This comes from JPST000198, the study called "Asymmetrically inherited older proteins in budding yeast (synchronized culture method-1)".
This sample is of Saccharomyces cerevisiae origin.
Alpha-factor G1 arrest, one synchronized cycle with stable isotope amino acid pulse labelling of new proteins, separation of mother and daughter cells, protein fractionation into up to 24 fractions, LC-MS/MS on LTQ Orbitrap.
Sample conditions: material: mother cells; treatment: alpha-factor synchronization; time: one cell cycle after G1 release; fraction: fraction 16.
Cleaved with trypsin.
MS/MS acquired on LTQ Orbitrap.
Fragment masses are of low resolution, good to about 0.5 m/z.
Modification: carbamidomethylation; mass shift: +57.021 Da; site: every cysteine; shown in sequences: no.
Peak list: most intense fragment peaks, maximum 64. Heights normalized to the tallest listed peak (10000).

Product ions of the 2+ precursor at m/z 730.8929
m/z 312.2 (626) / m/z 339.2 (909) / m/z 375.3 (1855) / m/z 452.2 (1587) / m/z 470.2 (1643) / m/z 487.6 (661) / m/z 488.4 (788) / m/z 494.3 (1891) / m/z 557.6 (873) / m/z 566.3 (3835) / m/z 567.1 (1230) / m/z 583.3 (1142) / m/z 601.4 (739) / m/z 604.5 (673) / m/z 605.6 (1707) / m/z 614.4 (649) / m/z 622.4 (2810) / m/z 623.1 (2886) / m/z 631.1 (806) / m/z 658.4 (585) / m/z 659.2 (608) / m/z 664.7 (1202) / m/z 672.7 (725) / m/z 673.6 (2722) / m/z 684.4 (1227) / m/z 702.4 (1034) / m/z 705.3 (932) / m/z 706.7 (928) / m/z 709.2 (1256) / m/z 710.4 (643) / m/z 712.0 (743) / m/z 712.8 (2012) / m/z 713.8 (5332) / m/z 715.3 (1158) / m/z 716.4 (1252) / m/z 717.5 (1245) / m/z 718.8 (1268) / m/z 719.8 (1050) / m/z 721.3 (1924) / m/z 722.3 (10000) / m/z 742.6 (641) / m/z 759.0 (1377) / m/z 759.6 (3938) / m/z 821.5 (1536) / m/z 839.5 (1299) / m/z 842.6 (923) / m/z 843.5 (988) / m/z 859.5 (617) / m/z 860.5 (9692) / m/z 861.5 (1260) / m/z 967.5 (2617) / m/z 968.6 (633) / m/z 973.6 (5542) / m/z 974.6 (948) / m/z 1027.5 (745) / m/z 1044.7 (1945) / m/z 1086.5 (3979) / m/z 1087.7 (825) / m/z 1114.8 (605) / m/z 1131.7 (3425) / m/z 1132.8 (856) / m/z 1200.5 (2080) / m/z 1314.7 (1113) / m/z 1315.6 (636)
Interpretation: DTISAITHQLNNK(+6) - 99%
Mods: a heavy SILAC label on K13
Chemical formula: C55[13C]6H103N19O22
Calculated mass: 1459.7726 Da
Error: -0.9 ppm
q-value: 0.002
Protein match: DNA-directed RNA polymerase III subunit RPC8 (RPC25, P35718)
Position in protein: 21-33
Species: Saccharomyces cerevisiae
Measured neutral mass: 1459.771 Da
Peak identities: [(722.3, "p-H2O^2+"), (860.5, "y7"), (973.6, "y8"), (759.6, "y6"), (566.3, "y10^2+"), (1131.7, "y10"), (623.1, "y11^2+"), (622.4, "y5"), (673.6, "y12^2+"), (967.5, "b9"), (1044.7, "y9"), (494.3, "y4"), (470.2, "b5-H2O"), (821.5, "b8-H2O"), (839.5, "b8"), (861.5, "y7 M+1"), (684.4, "b7-H2O"), (583.3, "b6-H2O"), (702.4, "b7"), (843.5, "y7-NH3"), (974.6, "y8 M+1"), (1132.8, "y10 M+1"), (488.4, "b5"), (1027.5, "y9-NH3"), (601.4, "b6"), (604.5, "y5-H2O"), (487.6, "y8^2+"), (742.6, "y6-NH3"), (968.6, "b9 M+1"), (312.2, "b3-H2O"), (1114.8, "y10-NH3")]